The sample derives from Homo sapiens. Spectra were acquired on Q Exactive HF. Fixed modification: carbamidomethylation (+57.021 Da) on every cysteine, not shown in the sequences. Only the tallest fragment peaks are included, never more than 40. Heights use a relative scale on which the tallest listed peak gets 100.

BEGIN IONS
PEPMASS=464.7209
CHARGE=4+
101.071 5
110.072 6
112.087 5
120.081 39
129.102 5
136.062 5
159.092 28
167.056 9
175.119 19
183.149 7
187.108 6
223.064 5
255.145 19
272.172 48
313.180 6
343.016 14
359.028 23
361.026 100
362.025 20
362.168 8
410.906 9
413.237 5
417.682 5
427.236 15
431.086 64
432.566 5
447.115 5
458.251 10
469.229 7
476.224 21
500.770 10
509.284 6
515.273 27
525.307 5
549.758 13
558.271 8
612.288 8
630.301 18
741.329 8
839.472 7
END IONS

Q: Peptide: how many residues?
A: 14 residues in total.

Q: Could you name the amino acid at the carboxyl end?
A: That is arginine (R).

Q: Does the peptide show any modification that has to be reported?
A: Affirmative: phosphorylation on S3.

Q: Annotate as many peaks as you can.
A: 175.119 -> y1 +R | 272.172 -> y2 +P | 458.251 -> y3 +W | 515.273 -> y4 +G | 630.301 -> y5 +D | 362.168 -> b5^2 | 476.224 -> b7^2 +VE | 549.758 -> b8^2 +F | 255.145 -> y2-NH3 | 612.288 -> y5-H2O | 741.329 -> y6-NH3 | 558.271 -> y9-H2O^2 | 313.180 -> b5-H3PO4^2 | 427.236 -> b7-H3PO4^2 | 500.770 -> b8-H3PO4^2 | 101.071 -> Imm-Q | 112.087 -> Imm-R-NH3 | 120.081 -> Imm-F | 159.092 -> Imm-W

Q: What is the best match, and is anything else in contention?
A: RRS(+79.97)KDVEFQDGWPR [near certain]